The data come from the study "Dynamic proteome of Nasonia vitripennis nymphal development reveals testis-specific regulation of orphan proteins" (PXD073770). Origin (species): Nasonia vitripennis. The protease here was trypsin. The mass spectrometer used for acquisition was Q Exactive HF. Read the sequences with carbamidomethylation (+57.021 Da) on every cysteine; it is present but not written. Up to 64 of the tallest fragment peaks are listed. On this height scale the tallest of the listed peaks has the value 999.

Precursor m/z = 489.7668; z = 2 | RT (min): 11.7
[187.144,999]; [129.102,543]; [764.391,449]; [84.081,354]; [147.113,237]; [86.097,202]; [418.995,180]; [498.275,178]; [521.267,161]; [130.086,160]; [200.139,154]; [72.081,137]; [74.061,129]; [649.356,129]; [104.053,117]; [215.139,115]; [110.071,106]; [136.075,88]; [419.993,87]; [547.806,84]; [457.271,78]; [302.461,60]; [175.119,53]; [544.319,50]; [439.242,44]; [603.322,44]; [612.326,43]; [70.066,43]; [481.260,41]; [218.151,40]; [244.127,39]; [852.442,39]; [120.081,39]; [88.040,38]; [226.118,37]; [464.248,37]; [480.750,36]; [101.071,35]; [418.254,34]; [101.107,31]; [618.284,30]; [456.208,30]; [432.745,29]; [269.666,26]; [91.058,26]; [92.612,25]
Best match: TIDKGPGYK
P(correct): 99%
Other contenders: none
Modifications: none
Formula: C44H71N11O14
Monoisotopic mass: 977.5182 Da
Precursor error: +0.9 ppm
Bond coverage: 7 of 8
Residues whose order the peaks leave open: G7-Y8
Interpreted peaks: 70.066: imm. P, 74.061: a1, 84.081: imm. K-NH3, 86.097: imm. L/I, 88.040: imm. D, 101.107: imm. K, 129.102: y1-H2O, 130.086: y1-NH3, 136.075: imm. Y, 147.113: y1, 187.144: a2, 215.139: b2, 244.127: int DK, 439.242: y8^2, 464.248: y4, 481.260: p-NH3^2, 521.267: y5, 612.326: b6, 649.356: y6, 764.391: y7